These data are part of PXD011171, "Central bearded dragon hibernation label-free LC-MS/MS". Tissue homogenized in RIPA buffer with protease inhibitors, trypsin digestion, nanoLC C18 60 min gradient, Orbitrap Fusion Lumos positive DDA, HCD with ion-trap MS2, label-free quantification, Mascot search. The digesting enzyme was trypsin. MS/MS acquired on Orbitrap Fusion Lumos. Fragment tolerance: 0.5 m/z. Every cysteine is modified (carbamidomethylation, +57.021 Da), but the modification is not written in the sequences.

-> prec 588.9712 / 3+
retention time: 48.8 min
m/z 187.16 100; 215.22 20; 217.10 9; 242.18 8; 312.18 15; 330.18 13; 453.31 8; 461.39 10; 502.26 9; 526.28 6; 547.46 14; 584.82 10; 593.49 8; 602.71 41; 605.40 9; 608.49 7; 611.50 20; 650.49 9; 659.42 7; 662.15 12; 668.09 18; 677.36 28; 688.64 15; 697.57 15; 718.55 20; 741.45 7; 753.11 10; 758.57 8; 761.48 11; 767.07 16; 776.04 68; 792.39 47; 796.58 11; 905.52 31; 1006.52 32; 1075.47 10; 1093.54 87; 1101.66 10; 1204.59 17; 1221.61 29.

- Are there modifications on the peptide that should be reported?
  No, there is none to report.

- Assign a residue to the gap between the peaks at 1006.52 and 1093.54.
  The spacing comes out at 87.02. That corresponds to serine (S), residue mass 87.03.

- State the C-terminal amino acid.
  Arginine [R].

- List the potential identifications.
  TIDTLQSTLDSEAKSR
Conf.: confident

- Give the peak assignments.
  461.39 (y4); 677.36 (y6); 792.39 (y7); 905.52 (y8); 453.31 (y8^2); 1006.52 (y9); 1093.54 (y10); 547.46 (y10^2); 1221.61 (y11); 611.50 (y11^2); 668.09 (y12^2); 718.55 (y13^2); 776.04 (y14^2); 215.22 (b2); 330.18 (b3); 688.64 (b13^2); 1204.59 (y11-NH3); 767.07 (y14-H2O^2); 312.18 (b3-H2O); 526.28 (b5-H2O); 741.45 (b7-H2O); 187.16 (a2)

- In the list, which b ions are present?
  b2, b3 and b13.

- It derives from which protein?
  Myosin-15 isoform X1 (MYH15, A0ABM5FX89), residues 1593 to 1608.

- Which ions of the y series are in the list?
  y4, y6, y7, y8, y9, y10, y11, y12, y13 and y14.